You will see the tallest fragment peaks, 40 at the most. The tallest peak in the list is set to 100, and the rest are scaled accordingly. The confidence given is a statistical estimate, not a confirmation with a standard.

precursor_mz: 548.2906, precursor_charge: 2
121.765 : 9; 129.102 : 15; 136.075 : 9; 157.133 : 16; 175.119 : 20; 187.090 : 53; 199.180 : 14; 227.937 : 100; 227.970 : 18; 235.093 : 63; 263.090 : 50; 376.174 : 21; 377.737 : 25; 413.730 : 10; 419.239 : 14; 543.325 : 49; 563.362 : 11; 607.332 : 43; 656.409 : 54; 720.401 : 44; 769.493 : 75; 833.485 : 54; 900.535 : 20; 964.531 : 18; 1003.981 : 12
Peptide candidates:
  MMLLTM(ox)IAR, 0.99
Modified residues: oxidation on M6; Chemical formula: C46H86N12O12S3; Explained intensity: 62%; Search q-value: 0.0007; Precursor neutral mass: 1094.567 Da
Explained peaks:
- y1, 175.119
- a2, 235.093
- b2, 263.090
- b3, 376.174
- y5-64, 543.325
- y5, 607.332
- y6-64, 656.409
- y6, 720.401
- y7-64, 769.493
- y7, 833.485
- y8-64, 900.535
- y8, 964.531

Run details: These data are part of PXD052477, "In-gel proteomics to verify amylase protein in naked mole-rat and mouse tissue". Organisms in this study: Mus musculus and Heterocephalus glaber. Recorded for this sample: extract: in-gel tryptic digest. The protease used was trypsin. Measured on Orbitrap Exploris 480 (HCD).